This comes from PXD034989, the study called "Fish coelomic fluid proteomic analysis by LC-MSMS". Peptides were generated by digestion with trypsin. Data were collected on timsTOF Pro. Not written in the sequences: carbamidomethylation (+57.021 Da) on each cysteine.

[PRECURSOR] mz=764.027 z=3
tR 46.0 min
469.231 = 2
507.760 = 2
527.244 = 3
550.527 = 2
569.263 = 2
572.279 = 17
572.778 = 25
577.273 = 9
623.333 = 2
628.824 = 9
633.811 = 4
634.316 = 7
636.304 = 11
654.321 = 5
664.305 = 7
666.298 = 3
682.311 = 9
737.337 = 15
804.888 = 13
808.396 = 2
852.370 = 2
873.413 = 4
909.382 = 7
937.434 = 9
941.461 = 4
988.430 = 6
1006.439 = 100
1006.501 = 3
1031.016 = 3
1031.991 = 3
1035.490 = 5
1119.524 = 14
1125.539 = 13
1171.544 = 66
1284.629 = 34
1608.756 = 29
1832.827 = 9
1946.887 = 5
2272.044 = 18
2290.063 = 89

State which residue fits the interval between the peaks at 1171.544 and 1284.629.
Gap: 113.085 | Match: leucine or isoleucine (L/I) | Residue mass: 113.084

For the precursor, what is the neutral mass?
2289.059 Da, obtained as 3 × (m/z − 1.00728).

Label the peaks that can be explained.
| m/z | ion |
|---|---|
| 527.244 | b5-H2O |
| 577.273 | b11-H2O++ |
| 633.811 | b12-H2O++ |
| 654.321 | a6 |
| 664.305 | b6-H2O |
| 682.311 | b6 |
| 737.337 | y6 |
| 804.888 | y15++ |
| 852.370 | y7 |
| 873.413 | y16++ |
| 909.382 | y8 |
| 937.434 | b9 |
| 988.430 | y9-H2O |
| 1006.439 | y9 |
| 1119.524 | y10 |
| 1171.544 | b11 |
| 1284.629 | b12 |
| 1608.756 | y15 |
| 1832.827 | y17 |
| 1946.887 | y18 |
| 2290.063 | precursor |

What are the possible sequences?
ETINSHPSAPHLPGDTPCFGR
Estimated probability: 99%

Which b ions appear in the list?
b6, b9, b11 and b12.

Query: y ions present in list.
y6, y7, y8, y9, y10, y15, y16, y17 and y18.